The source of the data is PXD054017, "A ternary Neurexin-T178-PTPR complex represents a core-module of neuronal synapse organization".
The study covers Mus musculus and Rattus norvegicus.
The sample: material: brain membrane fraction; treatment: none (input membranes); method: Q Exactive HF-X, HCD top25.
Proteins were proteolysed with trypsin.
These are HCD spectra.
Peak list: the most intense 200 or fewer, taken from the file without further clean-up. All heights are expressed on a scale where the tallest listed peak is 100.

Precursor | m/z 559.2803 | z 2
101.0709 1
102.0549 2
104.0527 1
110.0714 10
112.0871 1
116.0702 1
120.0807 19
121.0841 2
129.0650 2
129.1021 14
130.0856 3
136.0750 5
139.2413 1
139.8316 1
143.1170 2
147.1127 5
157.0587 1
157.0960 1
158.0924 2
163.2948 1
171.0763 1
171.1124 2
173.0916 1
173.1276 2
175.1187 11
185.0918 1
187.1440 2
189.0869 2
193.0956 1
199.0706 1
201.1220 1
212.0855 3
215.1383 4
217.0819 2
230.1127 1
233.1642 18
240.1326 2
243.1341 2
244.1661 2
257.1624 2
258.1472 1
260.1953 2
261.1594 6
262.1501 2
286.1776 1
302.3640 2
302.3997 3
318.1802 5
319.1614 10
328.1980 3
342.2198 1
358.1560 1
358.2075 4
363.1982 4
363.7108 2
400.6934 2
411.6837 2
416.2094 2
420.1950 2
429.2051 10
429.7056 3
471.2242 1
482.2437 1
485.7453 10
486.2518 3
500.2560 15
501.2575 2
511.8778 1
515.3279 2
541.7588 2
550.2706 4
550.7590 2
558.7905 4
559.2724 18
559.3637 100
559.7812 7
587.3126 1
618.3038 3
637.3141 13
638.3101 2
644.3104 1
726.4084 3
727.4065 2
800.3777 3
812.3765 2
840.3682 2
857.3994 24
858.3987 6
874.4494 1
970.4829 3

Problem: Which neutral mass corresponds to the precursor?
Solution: It comes to 1116.546 Da, via (m/z − 1.00728) × 2.

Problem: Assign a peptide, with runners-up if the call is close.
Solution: FLGYHHTSR, 0.99

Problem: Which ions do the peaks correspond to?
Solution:
ion	m/z
Imm-H	110.0714
Imm-R-NH3	112.0871
Imm-F	120.0807
Imm-F M+1	121.0841
Imm-Y	136.0750
int(LG-CO)	143.1170
y1-NH3	158.0924
int(TS-H2O)	171.0763
int(LG)	171.1124
y1	175.1187
int(TS)	189.0869
a2	233.1642
b2	261.1594
y2	262.1501
b3	318.1802
y5²⁺	319.1614
int(GYH)	358.1560
y3	363.1982
y6²⁺	400.6934
y7-H2O²⁺	420.1950
y7²⁺	429.2051
y7²⁺ M+1	429.7056
y4-H2O	482.2437
y8²⁺	485.7453
y8²⁺ M+1	486.2518
y4	500.2560
y4 M+1	501.2575
precursor-H2O²⁺	550.2706
precursor²⁺	559.2724
precursor²⁺ M+1	559.7812
b5	618.3038
y5	637.3141
y5 M+1	638.3101
y6	800.3777
y7-NH3	840.3682
y7	857.3994
y7 M+1	858.3987
y8	970.4829

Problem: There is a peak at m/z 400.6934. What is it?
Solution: m/z 400.6934 is assigned as y6²⁺, that is, the last 6 residues (YHHTSR), charge 2+.

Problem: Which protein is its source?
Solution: Myotubularin-related protein 5 (Sbf1, Q6ZPE2, Mus musculus), residues 1510 to 1518 (other genes whose proteins hold it: 2).